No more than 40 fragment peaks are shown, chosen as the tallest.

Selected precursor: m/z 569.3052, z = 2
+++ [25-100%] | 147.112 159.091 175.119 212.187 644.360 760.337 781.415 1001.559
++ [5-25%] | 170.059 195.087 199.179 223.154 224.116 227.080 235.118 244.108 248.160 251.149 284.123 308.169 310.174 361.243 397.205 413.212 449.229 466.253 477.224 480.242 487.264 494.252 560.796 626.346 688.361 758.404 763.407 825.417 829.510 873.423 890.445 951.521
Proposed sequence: WGLHPGELTK (high, 99%)
Modifications: none | Calculated mass: 1136.5978 Da | Bond coverage: 7 of 9 | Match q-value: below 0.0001 | Observed mass: 1136.596 Da
Peak assignments:
644.360  y6
159.091  Imm-W
147.112  y1
781.415  y7
494.252  b4
244.108  b2
284.123  internal PGE
466.253  a4
248.160  y2
397.205  internal PGEL
951.521  y9
763.407  y7-H2O
626.346  y6-H2O
251.149  internal LH
308.169  internal GLH
235.118  internal HP
890.445  b8
560.796  precursor-NH3 2+
223.154  internal LH-CO
361.243  y3

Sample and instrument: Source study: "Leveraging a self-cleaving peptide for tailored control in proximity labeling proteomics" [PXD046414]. The origin of the sample is Homo sapiens. The sample: material: cells; extract: streptavidin pull-down of biotinylated proteins. The protein sample was treated with trypsin for digestion. Run on Q Exactive HF. Processing: isotope clusters collapsed and converted to charge 1; other peaks left as measured.